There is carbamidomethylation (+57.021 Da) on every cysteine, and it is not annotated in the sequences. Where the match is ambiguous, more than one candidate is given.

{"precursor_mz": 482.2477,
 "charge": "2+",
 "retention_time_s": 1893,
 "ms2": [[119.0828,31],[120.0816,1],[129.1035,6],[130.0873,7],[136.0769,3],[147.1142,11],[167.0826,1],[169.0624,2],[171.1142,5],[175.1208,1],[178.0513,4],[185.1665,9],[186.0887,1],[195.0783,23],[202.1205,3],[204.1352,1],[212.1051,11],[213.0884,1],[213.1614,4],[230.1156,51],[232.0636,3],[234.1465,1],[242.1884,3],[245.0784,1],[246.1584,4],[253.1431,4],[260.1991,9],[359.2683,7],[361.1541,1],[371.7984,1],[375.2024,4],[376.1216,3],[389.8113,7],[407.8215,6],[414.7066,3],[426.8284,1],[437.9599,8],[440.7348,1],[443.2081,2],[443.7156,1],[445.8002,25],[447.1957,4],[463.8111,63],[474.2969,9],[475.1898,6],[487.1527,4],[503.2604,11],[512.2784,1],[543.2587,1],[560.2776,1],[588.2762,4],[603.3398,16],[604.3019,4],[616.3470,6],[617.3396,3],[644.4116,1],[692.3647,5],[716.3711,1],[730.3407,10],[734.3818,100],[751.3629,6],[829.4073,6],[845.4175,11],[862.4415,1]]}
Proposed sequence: TQMEDVLK, probability 99%
Modifications: none; Molecular formula: C40H70N10O15S; Theoretical neutral mass: 962.4743 Da; Bond coverage: 7 of 7; Source protein: Protein Mis18-alpha (MIS18A, Q9NYP9); Protein positions: 206-213; Residues whose order the peaks leave open: none
Explained peaks: 147.11 -> y1 | 260.20 -> y2 | 359.27 -> y3 | 474.30 -> y4 | 603.34 -> y5 | 734.38 -> y6 | 862.44 -> y7 | 230.12 -> b2 | 361.15 -> b3 | 129.10 -> y1-H2O | 130.09 -> y1-NH3 | 242.19 -> y2-H2O | 716.37 -> y6-H2O | 845.42 -> y7-NH3 | 212.11 -> b2-H2O | 213.09 -> b2-NH3 | 202.12 -> a2 | 185.17 -> int VL-CO | 213.16 -> int VL | 245.08 -> int ED | 376.12 -> int MED | 475.19 -> int MEDV

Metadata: Sample origin: Homo sapiens. The fragmentation method was HCD.